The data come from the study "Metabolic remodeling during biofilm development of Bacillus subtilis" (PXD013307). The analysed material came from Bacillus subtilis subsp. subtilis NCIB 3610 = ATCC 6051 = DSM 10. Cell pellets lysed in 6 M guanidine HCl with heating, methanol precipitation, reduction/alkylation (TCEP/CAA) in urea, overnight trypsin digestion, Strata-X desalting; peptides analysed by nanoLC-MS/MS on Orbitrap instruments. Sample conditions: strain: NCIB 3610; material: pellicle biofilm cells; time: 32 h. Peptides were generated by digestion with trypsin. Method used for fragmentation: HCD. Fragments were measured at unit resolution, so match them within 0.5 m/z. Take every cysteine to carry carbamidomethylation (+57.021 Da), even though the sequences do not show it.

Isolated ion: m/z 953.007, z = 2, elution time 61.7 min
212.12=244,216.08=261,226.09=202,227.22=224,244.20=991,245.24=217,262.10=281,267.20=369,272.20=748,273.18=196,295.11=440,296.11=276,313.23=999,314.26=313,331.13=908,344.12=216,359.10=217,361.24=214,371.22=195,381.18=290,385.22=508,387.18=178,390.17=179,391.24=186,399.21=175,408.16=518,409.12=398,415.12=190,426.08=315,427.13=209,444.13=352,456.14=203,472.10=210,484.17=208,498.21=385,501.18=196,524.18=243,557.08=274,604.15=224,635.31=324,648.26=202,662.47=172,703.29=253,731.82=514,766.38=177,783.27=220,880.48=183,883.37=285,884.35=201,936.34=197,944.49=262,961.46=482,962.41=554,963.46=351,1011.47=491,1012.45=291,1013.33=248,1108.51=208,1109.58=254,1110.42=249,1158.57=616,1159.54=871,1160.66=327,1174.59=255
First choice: NESIGFVFQTFHLLPR
Posterior probability: 99%
Matched intensity: 33%
Protein: Uncharacterized ABC transporter ATP-binding protein YvrO (yvrO, O34979)
Protein positions: 82-97
Taxon: Bacillus subtilis
Residues the ladder does not order: N1-S3, T10-F11, P15-R16
Peaks accounted for:
a2+: 216.08
b2-H2O+: 226.09
y2+: 272.20
b3+: 331.13
y3+: 385.22
b4-H2O+: 426.08
b4+: 444.13
b5-NH3+: 484.17
y4+: 498.21
b5+: 501.18
y5+: 635.31
b6+: 648.26
y12++: 731.82
y7+: 883.37
y7+ isotope: 884.35
y8+: 1011.47
y8+ isotope: 1012.45
y9+: 1158.57